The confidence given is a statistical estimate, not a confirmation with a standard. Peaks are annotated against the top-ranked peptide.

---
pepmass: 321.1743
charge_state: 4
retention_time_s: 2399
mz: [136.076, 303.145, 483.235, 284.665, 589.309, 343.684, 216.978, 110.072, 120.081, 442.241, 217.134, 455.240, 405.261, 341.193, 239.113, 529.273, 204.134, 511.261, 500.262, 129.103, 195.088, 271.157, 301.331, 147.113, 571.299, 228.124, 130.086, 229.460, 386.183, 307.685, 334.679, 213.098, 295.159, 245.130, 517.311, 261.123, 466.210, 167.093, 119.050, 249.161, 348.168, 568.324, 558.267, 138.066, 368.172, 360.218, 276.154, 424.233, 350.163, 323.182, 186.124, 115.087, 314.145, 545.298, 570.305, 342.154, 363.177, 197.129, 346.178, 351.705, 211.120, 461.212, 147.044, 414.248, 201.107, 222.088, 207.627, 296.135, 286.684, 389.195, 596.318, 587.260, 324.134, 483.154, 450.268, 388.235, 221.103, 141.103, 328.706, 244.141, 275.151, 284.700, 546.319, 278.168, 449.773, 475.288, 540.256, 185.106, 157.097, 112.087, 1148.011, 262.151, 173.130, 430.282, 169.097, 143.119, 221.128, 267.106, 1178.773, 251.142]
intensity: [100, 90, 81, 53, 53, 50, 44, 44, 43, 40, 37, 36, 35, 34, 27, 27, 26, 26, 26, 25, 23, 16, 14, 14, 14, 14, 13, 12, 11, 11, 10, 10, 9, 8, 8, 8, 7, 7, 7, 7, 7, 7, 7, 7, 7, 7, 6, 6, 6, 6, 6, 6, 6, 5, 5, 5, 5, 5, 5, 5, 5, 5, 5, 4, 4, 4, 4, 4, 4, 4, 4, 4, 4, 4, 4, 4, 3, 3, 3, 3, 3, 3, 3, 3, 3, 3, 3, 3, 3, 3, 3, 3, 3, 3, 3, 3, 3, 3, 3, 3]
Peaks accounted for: immonium H (110.072), immonium R-NH3 (112.087), immonium F (120.081), y1-H2O (129.103), y1-NH3 (130.086), immonium Y (136.076), y1 (147.113), internal HG-CO (167.093), y2-H2O (186.124), internal HG (195.088), y2 (204.134), internal TH-CO (211.120), internal PF-CO (217.134), internal TH-H2O (221.103), y6+++ (229.460), internal TH (239.113), internal PF (245.130), y5++ (295.159), internal THG (296.135), b2-NH3 (303.145), y3-H2O (323.182), y6-H2O++ (334.679), y3 (341.193), y6++ (343.684), internal PFT (346.178), internal FTH-H2O (368.172), internal FTH (386.183), y4-H2O (424.233), y4 (442.241), a3 (455.240), b3-NH3 (466.210), b3 (483.235), internal PFTHG (540.256), a4 (568.324), y5-H2O (571.299), y5 (589.309), b4 (596.318)
Rank 1: YRYIPFTHGK
Confidence: 99%
Lower-ranked matches: none close
Modifications: none
Molecular formula: C62H88N16O14
Mass error: +1.2 ppm
Intensity explained: 64%
Bond coverage: 7 of 9
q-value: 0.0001
From protein: Protein RER1 (Rer1, Q9CQU3)
Stretches of unproven order: Y1-Y3

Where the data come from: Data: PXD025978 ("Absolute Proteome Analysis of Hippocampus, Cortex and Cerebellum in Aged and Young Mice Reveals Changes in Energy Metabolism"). Sample source (organism): Mus musculus. The proteins underwent trypsin digestion. Acquisition details: instrument Q Exactive HF, fragmentation HCD.